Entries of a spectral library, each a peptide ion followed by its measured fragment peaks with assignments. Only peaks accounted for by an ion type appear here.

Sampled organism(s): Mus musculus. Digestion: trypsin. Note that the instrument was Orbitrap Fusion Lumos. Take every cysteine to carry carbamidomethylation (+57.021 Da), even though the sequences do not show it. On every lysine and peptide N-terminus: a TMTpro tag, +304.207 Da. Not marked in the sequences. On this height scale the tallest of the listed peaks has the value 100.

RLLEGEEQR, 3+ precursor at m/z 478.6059
1) 303.177 100 [y(2)]
2) 175.119 95 [y(1)]
3) 618.283 80 [y(5)]
4) 973.494 65 [y(8)]
5) 747.326 57 [y(6)]
6) 557.373 53 [b(2)-NH3]
7) 305.214 52 [cleaved tag]
8) 860.409 51 [y(7)]
9) 1103.637 37 [a(7)]
10) 1002.589 36 [b(6)]
11) 974.594 34 [a(6)]
12) 158.092 29 [y(1)-NH3]
13) 432.220 28 [y(3)]
14) 1131.632 24 [b(7)]
15) 729.313 23 [y(6)-H2O]
16) 286.151 22 [y(2)-NH3]
17) 799.502 19 [b(4)-NH3]
18) 437.277 15 [b(5)(2+)]
19) 231.161 15 [b(1)(2+)]
20) 112.087 14 [imm. R-NH3]
Certainty: 99%

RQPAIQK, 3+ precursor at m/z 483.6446
1) 451.319 100 [y(1)]
2) 305.214 97 [cleaved tag]
3) 562.350 47 [y(2)-NH3]
4) 572.347 34 [b(2)-NH3]
5) 729.468 17 [a(4)]
6) 740.436 17 [b(4)-NH3]
7) 579.377 14 [y(2)]
8) 1448.918 11 [p]
9) 757.463 10 [b(4)]
10) 860.551 10 [y(5)]
11) 998.603 9 [b(6)]
12) 970.607 9 [a(6)]
Certainty: 95%

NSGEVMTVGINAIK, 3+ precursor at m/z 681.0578
1) 451.319 100 [y(1)]
2) 791.420 74 [b(5)]
3) 692.352 70 [b(4)]
4) 564.403 37 [y(2)]
5) 305.214 27 [cleaved tag]
6) 922.461 24 [b(6)]
7) 1005.497 24 [b(7)-H2O]
8) 635.440 22 [y(3)]
9) 749.482 16 [y(4)]
10) 1179.597 15 [b(9)]
11) 1023.508 13 [b(7)]
12) 201.123 7 [int. TV]
13) 763.426 7 [a(5)]
14) 173.128 6 [int. TV-CO]
15) 285.155 5 [int. GIN]
16) 356.192 5 [int. GINA]
17) 563.309 5 [b(3)]
18) 186.087 5 [int. NA]
19) 664.358 5 [a(4)]
20) 919.588 5 [y(6)]
21) 419.257 5 [b(1)]
22) 158.092 4 [int. NA-CO]
Certainty: 99%

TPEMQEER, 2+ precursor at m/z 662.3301
1) 175.119 100 [y(1)]
2) 918.397 72 [y(7)]
3) 304.161 68 [y(2)]
4) 692.302 61 [y(5)]
5) 406.262 60 [b(1)]
6) 632.357 55 [b(3)]
7) 486.201 29 [int. PEMQ]
8) 305.214 28 [cleaved tag]
9) 901.371 26 [y(7)-NH3]
10) 358.143 25 [int. PEM]
11) 158.092 22 [y(1)-NH3]
12) 763.397 18 [b(4)]
13) 615.244 18 [int. PEMQE]
14) 744.286 14 [int. PEMQEE]
15) 378.267 14 [a(1)]
16) 389.149 13 [int. EMQ]
17) 604.362 11 [a(3)]
18) 561.262 10 [y(4)]
19) 287.135 9 [y(2)-NH3]
20) 821.344 9 [y(6)]
21) 544.236 9 [y(4)-NH3]
22) 433.204 8 [y(3)]
23) 891.455 7 [b(5)]
24) 112.087 7 [imm. R-NH3]
25) 735.403 6 [a(4)]
26) 387.151 6 [int. QEE]
27) 675.276 6 [y(5)-NH3]
Certainty: 99%

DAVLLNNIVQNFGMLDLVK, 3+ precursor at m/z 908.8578
1) 451.319 100 [y(1)]
2) 703.430 40 [b(4)]
3) 1044.598 38 [b(7)]
4) 590.346 30 [b(3)]
5) 1157.680 28 [b(8)]
6) 120.080 27 [imm. F]
7) 305.214 26 [cleaved tag]
8) 816.513 21 [b(5)]
9) 1059.601 19 [y(16)-NH3(2+)]
10) 550.387 19 [y(2)]
11) 663.471 14 [y(3)]
12) 1567.883 14 [y(11)]
13) 491.278 10 [b(2)]
14) 778.498 9 [y(4)]
15) 420.241 9 [b(1)]
16) 463.282 8 [a(2)]
17) 1256.750 8 [b(9)]
Certainty: 99%